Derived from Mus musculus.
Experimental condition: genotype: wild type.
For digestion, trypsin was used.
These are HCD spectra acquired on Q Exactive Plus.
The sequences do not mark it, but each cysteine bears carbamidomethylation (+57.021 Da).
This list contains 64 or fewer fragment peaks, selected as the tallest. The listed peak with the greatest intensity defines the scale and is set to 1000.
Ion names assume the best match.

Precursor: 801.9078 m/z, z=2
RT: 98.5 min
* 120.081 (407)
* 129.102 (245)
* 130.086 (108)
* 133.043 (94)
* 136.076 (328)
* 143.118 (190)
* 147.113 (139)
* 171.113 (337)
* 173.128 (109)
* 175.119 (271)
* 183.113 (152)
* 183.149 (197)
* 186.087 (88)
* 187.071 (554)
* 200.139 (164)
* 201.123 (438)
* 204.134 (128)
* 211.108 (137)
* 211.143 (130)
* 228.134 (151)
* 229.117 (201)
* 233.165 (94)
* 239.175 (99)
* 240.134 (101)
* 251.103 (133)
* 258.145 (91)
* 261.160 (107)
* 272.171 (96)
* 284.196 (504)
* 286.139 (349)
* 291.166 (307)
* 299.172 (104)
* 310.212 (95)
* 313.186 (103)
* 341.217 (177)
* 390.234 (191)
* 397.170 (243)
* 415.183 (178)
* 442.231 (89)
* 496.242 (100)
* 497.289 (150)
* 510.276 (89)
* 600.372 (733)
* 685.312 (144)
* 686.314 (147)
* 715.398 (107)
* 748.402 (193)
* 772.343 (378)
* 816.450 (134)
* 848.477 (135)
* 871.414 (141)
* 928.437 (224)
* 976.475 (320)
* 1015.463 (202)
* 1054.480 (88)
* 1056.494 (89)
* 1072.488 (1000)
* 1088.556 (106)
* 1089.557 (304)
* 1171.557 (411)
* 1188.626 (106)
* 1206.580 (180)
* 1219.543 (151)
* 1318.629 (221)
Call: unassigned
Neutral mass: 1601.801 Da